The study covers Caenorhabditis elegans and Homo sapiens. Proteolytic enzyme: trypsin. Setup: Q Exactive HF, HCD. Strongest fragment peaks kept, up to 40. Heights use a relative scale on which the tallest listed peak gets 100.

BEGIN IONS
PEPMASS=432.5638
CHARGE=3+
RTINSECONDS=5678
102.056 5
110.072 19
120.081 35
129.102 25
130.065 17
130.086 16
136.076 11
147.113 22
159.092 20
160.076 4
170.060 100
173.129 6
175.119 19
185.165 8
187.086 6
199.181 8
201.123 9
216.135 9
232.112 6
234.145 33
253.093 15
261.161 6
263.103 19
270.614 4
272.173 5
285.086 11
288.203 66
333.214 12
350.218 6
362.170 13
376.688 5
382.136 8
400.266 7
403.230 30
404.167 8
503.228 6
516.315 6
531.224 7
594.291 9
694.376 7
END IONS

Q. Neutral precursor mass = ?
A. 1294.670 Da = 3 × (m/z − 1.00728).

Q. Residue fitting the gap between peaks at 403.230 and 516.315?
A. They sit 113.085 apart, and that matches leucine or isoleucine (L/I) (residue mass 113.084).

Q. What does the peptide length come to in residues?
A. The peptide is 10 residues long.

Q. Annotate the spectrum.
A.
* 102.06 = Imm-E
* 110.07 = Imm-H
* 159.09 = Imm-W
* 175.12 = y1
* 185.17 = a2
* 288.20 = y2
* 350.22 = b3
* 382.14 = int HDE
* 403.23 = y3
* 516.32 = y4
* 594.29 = b5

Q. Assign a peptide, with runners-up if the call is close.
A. VIHDEWIDIR
Conf.: 99%

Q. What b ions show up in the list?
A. b3 and b5.

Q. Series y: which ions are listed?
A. y1, y2, y3 and y4.